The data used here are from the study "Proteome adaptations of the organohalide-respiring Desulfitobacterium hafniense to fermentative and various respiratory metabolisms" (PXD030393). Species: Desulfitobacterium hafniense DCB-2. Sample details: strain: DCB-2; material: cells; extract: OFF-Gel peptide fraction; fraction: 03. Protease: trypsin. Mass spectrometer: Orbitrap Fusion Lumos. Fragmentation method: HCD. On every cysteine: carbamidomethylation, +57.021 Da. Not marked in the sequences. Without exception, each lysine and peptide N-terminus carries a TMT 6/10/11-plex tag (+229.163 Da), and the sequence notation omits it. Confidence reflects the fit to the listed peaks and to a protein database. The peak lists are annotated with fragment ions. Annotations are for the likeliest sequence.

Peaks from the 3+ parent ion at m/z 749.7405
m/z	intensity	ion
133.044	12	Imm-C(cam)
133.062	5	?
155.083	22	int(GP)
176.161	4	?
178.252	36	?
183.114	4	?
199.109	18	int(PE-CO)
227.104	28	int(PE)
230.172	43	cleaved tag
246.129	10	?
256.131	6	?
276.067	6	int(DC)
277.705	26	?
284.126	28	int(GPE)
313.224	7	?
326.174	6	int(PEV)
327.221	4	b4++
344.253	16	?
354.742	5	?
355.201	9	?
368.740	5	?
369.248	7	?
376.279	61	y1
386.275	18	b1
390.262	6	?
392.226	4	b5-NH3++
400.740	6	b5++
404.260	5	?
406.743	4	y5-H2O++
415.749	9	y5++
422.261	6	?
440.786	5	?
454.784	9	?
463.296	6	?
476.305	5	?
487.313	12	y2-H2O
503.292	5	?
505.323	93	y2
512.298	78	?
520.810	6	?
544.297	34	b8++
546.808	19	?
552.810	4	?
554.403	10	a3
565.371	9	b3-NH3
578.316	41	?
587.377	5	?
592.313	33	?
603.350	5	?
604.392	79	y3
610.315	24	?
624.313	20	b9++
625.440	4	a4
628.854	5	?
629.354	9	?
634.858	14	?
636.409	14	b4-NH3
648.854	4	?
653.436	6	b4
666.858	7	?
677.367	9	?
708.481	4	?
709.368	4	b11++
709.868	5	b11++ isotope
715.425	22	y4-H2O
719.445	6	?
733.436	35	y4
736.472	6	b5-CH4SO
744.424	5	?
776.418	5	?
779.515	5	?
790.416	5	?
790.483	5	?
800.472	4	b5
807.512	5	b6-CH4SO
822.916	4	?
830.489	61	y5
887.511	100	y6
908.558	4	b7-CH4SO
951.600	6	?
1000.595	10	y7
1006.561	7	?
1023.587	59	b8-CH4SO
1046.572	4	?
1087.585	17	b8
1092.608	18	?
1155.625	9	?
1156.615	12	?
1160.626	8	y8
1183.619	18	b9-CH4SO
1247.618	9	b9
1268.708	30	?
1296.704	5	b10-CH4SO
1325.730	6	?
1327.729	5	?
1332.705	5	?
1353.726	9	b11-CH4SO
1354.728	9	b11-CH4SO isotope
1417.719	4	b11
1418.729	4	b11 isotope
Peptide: RPVAM(+15.99)ATDCIGPEVEK, 99%
Molecular formula: C90[13C]8H165N23[15N]2O30S2
Calculated monoisotopic mass: 2246.1805 Da
Explained intensity: 62%
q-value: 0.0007
From protein: Phosphoglycerate kinase (pgk, B8FXW2)
Position in protein: 88-103
Organism: Desulfitobacterium hafniense
Order not shown by the fragments: P2-A4, A6-D8